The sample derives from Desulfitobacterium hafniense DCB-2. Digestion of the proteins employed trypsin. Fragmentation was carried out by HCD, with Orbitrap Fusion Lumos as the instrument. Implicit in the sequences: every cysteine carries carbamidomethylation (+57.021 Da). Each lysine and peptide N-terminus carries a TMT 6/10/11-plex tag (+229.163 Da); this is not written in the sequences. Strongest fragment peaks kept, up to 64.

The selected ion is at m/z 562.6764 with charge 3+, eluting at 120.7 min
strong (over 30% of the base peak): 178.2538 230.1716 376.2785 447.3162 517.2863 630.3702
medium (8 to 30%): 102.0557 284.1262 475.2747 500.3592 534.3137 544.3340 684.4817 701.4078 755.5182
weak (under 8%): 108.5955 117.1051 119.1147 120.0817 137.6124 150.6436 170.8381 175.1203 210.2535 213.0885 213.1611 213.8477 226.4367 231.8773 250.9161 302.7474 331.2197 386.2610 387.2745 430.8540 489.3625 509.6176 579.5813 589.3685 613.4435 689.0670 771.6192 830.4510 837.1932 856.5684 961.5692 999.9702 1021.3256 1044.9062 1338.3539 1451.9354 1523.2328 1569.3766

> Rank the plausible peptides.
ESALAETAALLVLR
Estimated probability: 99%

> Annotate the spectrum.
E immonium	102.06
y1	175.12
tag ion	230.17
a1	331.22
y3	387.27
y4	500.36
b3	517.29
y5	613.44
b4	630.37
y6	684.48
b5	701.41
y7	755.52
b6	830.45
y8	856.57

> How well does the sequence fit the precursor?
The m/z should be 562.6715 in theory, so the error is +8.7 ppm.